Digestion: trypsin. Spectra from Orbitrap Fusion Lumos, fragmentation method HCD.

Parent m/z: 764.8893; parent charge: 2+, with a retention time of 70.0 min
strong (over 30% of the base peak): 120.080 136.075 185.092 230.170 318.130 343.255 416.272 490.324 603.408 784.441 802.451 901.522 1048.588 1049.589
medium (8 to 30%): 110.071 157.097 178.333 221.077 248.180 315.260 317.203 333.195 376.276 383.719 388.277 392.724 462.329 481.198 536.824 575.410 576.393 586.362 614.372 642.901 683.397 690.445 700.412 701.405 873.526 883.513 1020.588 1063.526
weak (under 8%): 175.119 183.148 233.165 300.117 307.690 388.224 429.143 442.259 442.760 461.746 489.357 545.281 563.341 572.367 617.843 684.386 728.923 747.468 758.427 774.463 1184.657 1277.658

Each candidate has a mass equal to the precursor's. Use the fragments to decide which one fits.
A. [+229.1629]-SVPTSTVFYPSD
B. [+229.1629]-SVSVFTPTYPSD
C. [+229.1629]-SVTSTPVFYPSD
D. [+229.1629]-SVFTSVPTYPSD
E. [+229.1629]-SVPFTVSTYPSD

Best fit: A
Matched b and y ion counts: 10 for A, 6 for B, 8 for C, 7 for D and 6 for E.

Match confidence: very high
Identified fragments: immonium F = 120.080, immonium Y = 136.075, y2 = 221.077, intact tag = 230.170, y3-H2O = 300.117, b1 = 317.203, y3 = 318.130, a2 = 388.277, b2 = 416.272, y4 = 481.198, b4 = 614.372, b5-H2O = 683.397, b5 = 701.405, a6 = 774.463, b6-H2O = 784.441, b6 = 802.451, a7 = 873.526, b7-H2O = 883.513, b7 = 901.522, a8 = 1020.588, b8 = 1048.588, b8 isotope = 1049.589